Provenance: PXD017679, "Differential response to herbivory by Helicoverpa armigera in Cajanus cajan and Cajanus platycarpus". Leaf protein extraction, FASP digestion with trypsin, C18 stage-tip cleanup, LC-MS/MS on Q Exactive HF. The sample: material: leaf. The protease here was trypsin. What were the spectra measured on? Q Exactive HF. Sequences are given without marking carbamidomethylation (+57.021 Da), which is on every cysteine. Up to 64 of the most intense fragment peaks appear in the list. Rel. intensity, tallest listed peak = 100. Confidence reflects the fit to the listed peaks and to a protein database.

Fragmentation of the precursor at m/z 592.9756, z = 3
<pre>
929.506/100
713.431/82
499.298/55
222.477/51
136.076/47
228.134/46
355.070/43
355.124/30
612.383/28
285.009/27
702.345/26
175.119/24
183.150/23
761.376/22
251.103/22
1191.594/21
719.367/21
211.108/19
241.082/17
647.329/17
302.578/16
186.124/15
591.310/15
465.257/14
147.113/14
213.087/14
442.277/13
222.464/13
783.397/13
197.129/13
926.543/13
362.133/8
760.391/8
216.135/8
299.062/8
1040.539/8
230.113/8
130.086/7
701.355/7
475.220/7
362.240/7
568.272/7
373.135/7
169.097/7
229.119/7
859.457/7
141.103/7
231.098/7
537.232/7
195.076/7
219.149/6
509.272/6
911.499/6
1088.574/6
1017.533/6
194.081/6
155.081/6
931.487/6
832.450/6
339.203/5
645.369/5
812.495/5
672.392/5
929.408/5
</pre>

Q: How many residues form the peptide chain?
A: Peptide length = 15 residues.

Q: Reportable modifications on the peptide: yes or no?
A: No reportable modification.

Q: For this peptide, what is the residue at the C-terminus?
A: Lysine, written K.

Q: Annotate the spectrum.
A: [(147.113, "y1 +K"), (362.240, "y3 +SK"), (591.310, "y5 +ND"), (719.367, "y6 +Q"), (832.450, "y7 +I"), (929.506, "y8 +P"), (465.257, "y8++"), (228.134, "b2 +VQ"), (130.086, "y1-NH3"), (701.355, "y6-H2O"), (911.499, "y8-H2O"), (211.108, "b2-NH3"), (702.345, "b6-H2O"), (1040.539, "b9-H2O"), (339.203, "internal QPI"), (568.272, "internal PIQND"), (136.076, "Imm-Y")]

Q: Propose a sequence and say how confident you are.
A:
1. VQIDYTQPIQNDSKK	99%

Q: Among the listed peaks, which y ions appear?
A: y1, y3, y5, y6, y7 and y8.

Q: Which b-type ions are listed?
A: b2.